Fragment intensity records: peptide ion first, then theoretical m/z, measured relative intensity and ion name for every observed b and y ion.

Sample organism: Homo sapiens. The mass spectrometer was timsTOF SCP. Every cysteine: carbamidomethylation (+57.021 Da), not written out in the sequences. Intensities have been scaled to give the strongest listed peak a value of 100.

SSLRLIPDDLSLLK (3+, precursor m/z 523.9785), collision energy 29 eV
373.281 -- 53 "y3"
402.229 -- 43 "y7(2+)"
441.756 -- 62 "b8(2+)"
444.257 -- 31 "b4"
450.755 -- 38 "y8(2+)"
460.313 -- 47 "y4"
557.341 -- 100 "b5"
573.397 -- 55 "y5"
641.890 -- 19 "y11(2+)"
670.425 -- 34 "b6"
688.424 -- 18 "y6"
698.432 -- 42 "y12(2+)"
741.948 -- 23 "y13(2+)"
803.451 -- 86 "y7"
882.504 -- 42 "b8"
900.504 -- 29 "y8"
997.531 -- 30 "b9"

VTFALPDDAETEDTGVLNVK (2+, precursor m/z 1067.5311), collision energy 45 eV
348.192 -- 55 "b3"
419.229 -- 63 "b4"
473.308 -- 24 "y4"
532.313 -- 100 "b5"
629.366 -- 23 "b6"
845.473 -- 28 "y8"
859.420 -- 58 "b8"
930.457 -- 29 "b9"
1289.590 -- 40 "b12"
1404.617 -- 4 "b13"
1602.749 -- 10 "y15"

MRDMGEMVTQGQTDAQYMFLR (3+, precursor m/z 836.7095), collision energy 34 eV
288.203 -- 54 "y2"
403.176 -- 74 "b3"
435.271 -- 58 "y3"
464.739 -- 59 "y7(2+)"
475.698 -- 79 "b8(2+)"
526.222 -- 50 "b9(2+)"
534.216 -- 52 "b4"
566.312 -- 70 "y4"
572.776 -- 75 "y9(2+)"
591.238 -- 66 "b5"
618.762 -- 92 "b11(2+)"
665.316 -- 74 "y11(2+)"
682.791 -- 43 "b12(2+)"
720.280 -- 49 "b6"
729.346 -- 82 "y12(2+)"
729.375 -- 59 "y5"
733.315 -- 100 "b13(2+)"
779.870 -- 68 "y13(2+)"
790.829 -- 67 "b14(2+)"
826.347 -- 90 "b15(2+)"
829.404 -- 44 "y14(2+)"
851.321 -- 78 "b7"
857.434 -- 53 "y6"
890.377 -- 81 "b16(2+)"
928.471 -- 46 "y7"
950.389 -- 75 "b8"
1043.498 -- 29 "y8"
1144.546 -- 23 "y9"
1179.495 -- 70 "b10"
1272.604 -- 62 "y10"
1457.684 -- 15 "y12"

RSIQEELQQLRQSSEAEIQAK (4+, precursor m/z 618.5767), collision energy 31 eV
244.140 -- 64 "b2"
346.208 -- 59 "y3"
357.224 -- 100 "b3"
372.188 -- 92 "b6(2+)"
459.293 -- 46 "y4"
485.283 -- 41 "b4"
492.759 -- 61 "b8(2+)"
556.788 -- 42 "b9(2+)"
588.335 -- 48 "y5"
613.330 -- 60 "b10(2+)"
614.326 -- 62 "b5"
623.823 -- 67 "y11(2+)"
659.372 -- 32 "y6"
680.365 -- 71 "y12(2+)"
691.381 -- 92 "b11(2+)"
743.368 -- 79 "b6"
744.394 -- 82 "y13(2+)"
755.410 -- 65 "b12(2+)"
788.415 -- 28 "y7"
798.926 -- 56 "b13(2+)"
808.424 -- 33 "y14(2+)"
842.442 -- 71 "b14(2+)"
856.452 -- 50 "b7"
864.966 -- 25 "y15(2+)"
875.447 -- 48 "y8"
906.964 -- 32 "b15(2+)"
942.482 -- 54 "b16(2+)"
984.511 -- 38 "b8"

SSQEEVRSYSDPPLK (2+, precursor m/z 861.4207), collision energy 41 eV
357.250 -- 26 "y3"
454.302 -- 100 "y4"
656.361 -- 40 "y6"
906.457 -- 33 "y8"
1153.512 -- 24 "b10"
1161.626 -- 17 "y10"
1268.539 -- 19 "b11"

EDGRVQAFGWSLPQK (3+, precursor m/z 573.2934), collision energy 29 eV
372.224 -- 62 "y3"
485.308 -- 26 "y4"
572.340 -- 17 "y5"
685.326 -- 41 "b6"
756.363 -- 77 "b7"
758.420 -- 56 "y6"
794.915 -- 100 "y14(2+)"
815.441 -- 69 "y7"
1233.565 -- 31 "b11"

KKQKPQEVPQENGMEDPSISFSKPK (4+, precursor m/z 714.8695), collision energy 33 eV
372.261 -- 47 "y3"
403.742 -- 46 "y7(2+)"
434.256 -- 83 "b7(2+)"
459.293 -- 47 "y4"
483.790 -- 48 "b8(2+)"
495.785 -- 79 "y9(2+)"
532.317 -- 5 "b9(2+)"
553.298 -- 100 "y10(2+)"
596.346 -- 59 "b10(2+)"
606.361 -- 50 "y5"
617.819 -- 26 "y11(2+)"
660.867 -- 77 "b11(2+)"
693.393 -- 61 "y6"
711.850 -- 84 "y13(2+)"
717.889 -- 23 "b12(2+)"
738.462 -- 34 "b6"
746.399 -- 85 "b13(2+)"
806.477 -- 50 "y7"
811.920 -- 39 "b14(2+)"
867.505 -- 23 "b7"
876.441 -- 15 "b15(2+)"
893.509 -- 22 "y8"
897.422 -- 46 "y16(2+)"
933.954 -- 100 "b16(2+)"
945.949 -- 45 "y17(2+)"
966.573 -- 31 "b8"
990.562 -- 12 "y9"
1025.997 -- 45 "b18(2+)"
1105.589 -- 37 "y10"
1234.631 -- 52 "y11"